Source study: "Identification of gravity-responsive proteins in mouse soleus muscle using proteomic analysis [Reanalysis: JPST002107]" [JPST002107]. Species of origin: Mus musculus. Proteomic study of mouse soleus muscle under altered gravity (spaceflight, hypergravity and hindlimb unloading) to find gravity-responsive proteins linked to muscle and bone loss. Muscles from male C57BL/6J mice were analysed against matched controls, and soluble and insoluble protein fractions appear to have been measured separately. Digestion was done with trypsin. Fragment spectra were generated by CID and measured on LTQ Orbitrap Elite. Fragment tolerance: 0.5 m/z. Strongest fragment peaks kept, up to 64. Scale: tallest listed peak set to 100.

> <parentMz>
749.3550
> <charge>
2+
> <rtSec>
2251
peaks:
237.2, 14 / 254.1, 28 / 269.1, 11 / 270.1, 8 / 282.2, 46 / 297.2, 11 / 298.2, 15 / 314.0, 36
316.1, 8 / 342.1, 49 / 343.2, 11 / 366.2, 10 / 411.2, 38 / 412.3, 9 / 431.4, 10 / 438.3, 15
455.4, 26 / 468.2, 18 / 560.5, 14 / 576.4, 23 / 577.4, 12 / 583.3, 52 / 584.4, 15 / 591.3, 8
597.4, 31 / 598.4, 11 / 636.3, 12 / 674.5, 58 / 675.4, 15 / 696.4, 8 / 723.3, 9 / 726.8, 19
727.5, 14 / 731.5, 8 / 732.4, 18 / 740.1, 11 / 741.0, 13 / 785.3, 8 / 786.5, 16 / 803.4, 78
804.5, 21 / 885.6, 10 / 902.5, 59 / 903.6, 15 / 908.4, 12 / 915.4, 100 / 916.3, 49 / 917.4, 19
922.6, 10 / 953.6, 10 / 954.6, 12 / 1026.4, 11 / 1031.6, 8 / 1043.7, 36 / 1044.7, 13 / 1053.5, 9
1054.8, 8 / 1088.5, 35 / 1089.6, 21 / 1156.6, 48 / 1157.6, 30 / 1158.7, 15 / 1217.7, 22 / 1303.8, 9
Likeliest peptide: H(cam)FIQPQNPC(cam)GSR - long shot; alternatively (cam)-HFIQPQNPC(cam)GSR - long shot
Fragment annotation (first sequence): a2 at 314.0, b2 at 342.1, b3 at 455.4, y5 at 576.4, b4 at 583.3, b4 isotope at 584.4, y8 at 915.4, y8 isotope at 916.3, b7 at 922.6, y9 at 1043.7, y9 isotope at 1044.7, y10 at 1156.6, y10 isotope at 1157.6, y11 at 1303.8